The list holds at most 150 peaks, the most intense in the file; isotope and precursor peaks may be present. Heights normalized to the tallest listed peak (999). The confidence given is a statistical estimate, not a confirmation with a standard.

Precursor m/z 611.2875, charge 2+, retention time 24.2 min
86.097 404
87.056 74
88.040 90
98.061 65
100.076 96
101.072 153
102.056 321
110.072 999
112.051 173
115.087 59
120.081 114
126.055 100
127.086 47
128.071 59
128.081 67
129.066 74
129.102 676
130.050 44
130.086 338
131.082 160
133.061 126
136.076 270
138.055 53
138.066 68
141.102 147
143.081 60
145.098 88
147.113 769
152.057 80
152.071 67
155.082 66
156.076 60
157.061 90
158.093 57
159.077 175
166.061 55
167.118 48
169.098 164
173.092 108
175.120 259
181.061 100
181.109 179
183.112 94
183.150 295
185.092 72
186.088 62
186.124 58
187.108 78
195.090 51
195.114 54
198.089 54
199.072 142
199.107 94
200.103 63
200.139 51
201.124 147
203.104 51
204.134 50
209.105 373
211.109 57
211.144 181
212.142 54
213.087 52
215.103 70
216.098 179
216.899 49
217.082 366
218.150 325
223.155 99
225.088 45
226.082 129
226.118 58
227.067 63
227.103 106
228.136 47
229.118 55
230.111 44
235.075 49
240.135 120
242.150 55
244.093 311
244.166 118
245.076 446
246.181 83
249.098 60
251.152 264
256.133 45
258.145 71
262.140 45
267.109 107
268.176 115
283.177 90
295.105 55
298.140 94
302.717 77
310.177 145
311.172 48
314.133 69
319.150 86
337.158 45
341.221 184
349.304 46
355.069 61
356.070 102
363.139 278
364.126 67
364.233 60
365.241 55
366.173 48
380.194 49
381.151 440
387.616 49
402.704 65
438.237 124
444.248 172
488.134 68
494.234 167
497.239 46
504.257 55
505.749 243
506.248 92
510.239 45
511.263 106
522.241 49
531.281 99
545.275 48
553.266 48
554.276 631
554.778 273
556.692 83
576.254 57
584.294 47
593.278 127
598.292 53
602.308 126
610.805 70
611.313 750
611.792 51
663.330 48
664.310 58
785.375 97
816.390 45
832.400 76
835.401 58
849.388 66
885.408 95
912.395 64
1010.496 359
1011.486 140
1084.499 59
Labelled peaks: 147.113 [y1+], 310.177 [y2+], 438.237 [y4+], 553.266 [y5+], 885.408 [y8+], 1084.499 [y10+], 209.105 [b2+], 337.158 [b3+], 522.241 [b5+], 912.395 [b9+], 129.102 [y1-H2O+], 130.086 [y1-NH3+], 319.150 [b3-H2O+], 181.109 [a2+], 244.093 [int. DGA], 88.040 [imm. D], 101.072 [imm. Q], 110.072 [imm. H], 120.081 [imm. F], 136.076 [imm. Y]
Interpretation: HAQGQFDGAYK (high, 99%)
Elemental formula: C54H76N16O17; Theoretical neutral mass: 1220.5574 Da; Precursor error: +2.5 ppm; Explained intensity: 25%; Bond coverage: 8 of 10; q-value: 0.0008; From protein: RNA polymerase-associated protein CTR9 (ctr-9, Q03560); Residues: 331-341; Organism: Caenorhabditis elegans; Neutral mass: 1220.560 Da

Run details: The study covers Caenorhabditis elegans and Homo sapiens. Proteins were digested with trypsin. Setup: Q Exactive HF, HCD.